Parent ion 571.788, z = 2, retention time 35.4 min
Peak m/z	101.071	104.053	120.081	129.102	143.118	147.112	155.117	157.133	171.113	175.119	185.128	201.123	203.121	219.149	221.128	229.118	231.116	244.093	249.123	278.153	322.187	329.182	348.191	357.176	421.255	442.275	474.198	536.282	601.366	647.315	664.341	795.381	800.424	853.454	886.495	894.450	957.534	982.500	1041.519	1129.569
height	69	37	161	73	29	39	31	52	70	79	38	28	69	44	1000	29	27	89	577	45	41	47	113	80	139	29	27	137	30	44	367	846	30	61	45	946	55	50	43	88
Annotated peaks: 175.119: y1 | 322.187: y2 | 421.255: y3 | 536.282: y4 | 664.341: y5 | 795.381: y6 | 894.450: y7 | 1041.519: y8 | 249.123: b2 | 348.191: b3 | 647.315: y5-NH3 | 231.116: b2-H2O | 221.128: a2 | 244.093: int QD | 474.198: int VMQD | 101.071: imm. Q | 104.053: imm. M | 120.081: imm. F
Ranked matches:
  TFVMQDVFR	secure, 99%
Formula: C52H79N13O14S | Monoisotopic mass: 1141.5590 Da | Explained intensity: 82% | Bonds covered: 8 of 8 | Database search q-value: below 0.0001 | From protein: Cysteine--tRNA ligase (cysS, B2UQX2) | Protein's organism: Akkermansia muciniphila
Probable co-eluting peptide: LGADLLFEYNKAVMK/3 at m/z 571.31, with 147.112: y1 | 171.113: b2 | 278.153: y2 | 357.176: b4 | 853.454: y7 | 982.500: y8 | 1129.569: y9

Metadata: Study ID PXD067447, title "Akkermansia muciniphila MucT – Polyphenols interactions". Organism(s): Akkermansia muciniphila ATCC BAA-835. Sample conditions: strain: MucT (ATCC BAA-835); material: cells; medium: basal medium; treatment: vehicle control; time: 21 h. The proteins had been digested by trypsin. Instrument used: Orbitrap Exploris 480. Fragmentation used: HCD.